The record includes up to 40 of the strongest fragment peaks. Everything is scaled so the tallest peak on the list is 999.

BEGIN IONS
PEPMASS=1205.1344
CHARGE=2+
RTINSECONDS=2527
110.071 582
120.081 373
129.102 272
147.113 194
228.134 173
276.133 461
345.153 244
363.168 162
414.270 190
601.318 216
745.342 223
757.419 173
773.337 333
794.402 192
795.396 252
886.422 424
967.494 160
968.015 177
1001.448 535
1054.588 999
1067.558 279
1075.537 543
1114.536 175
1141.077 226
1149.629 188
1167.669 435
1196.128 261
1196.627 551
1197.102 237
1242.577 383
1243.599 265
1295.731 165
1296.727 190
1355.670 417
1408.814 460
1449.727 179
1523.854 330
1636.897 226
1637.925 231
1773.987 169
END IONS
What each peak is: y1 at 147.113; y5 at 601.318; y6 at 757.419; y9 at 1054.588; y10 at 1167.669; y11 at 1295.731; y12 at 1408.814; y13 at 1523.854; y15 at 1773.987; y18++ at 1067.558; b2 at 276.133; b3 at 363.168; b6 at 773.337; b7 at 886.422; b8 at 1001.448; b9 at 1114.536; b10 at 1242.577; b11 at 1355.670; b18++ at 1075.537; y1-H2O at 129.102; b3-H2O at 345.153; a6 at 745.342; parent-H2O++ at 1196.128; parent-NH3++ at 1196.627; imm H at 110.071; imm F at 120.081; y11 13C at 1296.727
Match: FQSLC[+57.0215]HLDLQLPSLRPEDLK
Conf.: 99%
Modifications: carbamidomethylation on C5; Formula: C107H173N29O32S; Monoisotopic mass: 2408.2522 Da; Error: +0.8 ppm; Share of listed intensity explained: 78%; Bond coverage: 13 of 19; Neutral mass: 2408.254 Da; Residues the ladder does not order: F1-Q2, L4-C5, P12-L14, P16-D18

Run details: Sample organism: Homo sapiens. Sample conditions: run type: fraction series; strain: MHCC97H; material: cells; health: hepatocellular carcinoma; method: Q Exactive, data-dependent LC-MS/MS. The experiment used HCD for fragmentation.